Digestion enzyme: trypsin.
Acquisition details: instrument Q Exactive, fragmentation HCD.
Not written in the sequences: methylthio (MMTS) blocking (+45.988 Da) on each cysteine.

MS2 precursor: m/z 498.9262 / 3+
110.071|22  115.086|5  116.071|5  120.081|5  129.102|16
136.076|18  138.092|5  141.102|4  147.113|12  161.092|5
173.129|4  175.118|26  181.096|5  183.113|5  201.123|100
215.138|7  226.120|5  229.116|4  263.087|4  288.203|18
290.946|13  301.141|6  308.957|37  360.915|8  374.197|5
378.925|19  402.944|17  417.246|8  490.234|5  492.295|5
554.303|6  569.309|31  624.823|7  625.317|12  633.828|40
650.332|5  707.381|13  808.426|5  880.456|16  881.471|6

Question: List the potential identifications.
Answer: DLETRPTQHELR (prob. 99%)

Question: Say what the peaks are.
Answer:
201.12  a(2)
633.83  y(10)++
569.31  y(9)++
175.12  y(1)
110.07  H immonium
288.20  y(2)
880.46  y(7)
625.32  y(10)-NH3++
417.25  y(3)
624.82  y(10)-H2O++
554.30  y(4)
229.12  b(2)

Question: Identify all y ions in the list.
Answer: y1, y2, y3, y4, y7, y9 and y10.

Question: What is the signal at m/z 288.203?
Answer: The ion y(2) gives the peak at m/z 288.203; it corresponds to the last 2 residues (LR), charge 1+.